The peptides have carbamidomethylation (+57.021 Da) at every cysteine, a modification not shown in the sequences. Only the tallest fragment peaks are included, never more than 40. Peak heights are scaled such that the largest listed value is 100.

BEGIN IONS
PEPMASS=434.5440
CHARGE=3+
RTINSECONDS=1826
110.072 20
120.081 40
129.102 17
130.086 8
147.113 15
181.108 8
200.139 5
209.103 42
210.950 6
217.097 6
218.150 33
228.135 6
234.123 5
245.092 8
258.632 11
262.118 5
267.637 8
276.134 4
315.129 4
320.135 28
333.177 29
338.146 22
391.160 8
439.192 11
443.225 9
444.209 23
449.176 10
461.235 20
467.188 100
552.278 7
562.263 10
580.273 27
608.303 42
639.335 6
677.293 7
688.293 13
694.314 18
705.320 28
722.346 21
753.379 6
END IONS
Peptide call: HAEELNFQDAK
Estimated confidence: 0.99
PTMs: none; Calculated monoisotopic mass: 1300.6048 Da; Explained intensity: 91%; Bond coverage: 9 of 10; Neutral mass: 1300.610 Da; Order not shown by the fragments: H1-A2
Ion assignments: 467.188 b4 | 209.103 b2 | 608.303 y5 | 120.081 imm(F) | 218.150 y2 | 333.177 y3 | 320.135 b3-H2O | 705.320 y6-NH3 | 580.273 b5 | 444.209 y4-NH3 | 338.146 b3 | 722.346 y6 | 461.235 y4 | 110.072 imm(H) | 694.314 b6 | 129.102 y1-H2O | 147.113 y1 | 439.192 a4 | 562.263 b5-H2O | 449.176 b4-H2O | 443.225 y4-H2O | 391.160 internal-FQD | 130.086 y1-NH3 | 181.108 a2 | 677.293 b6-NH3 | 552.278 a5 | 228.135 internal-LN | 200.139 y2-H2O | 262.118 internal-NF | 234.123 internal-NF-CO | 315.129 internal-QDA | 276.134 internal-FQ

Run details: Species sampled: Homo sapiens. These are HCD spectra.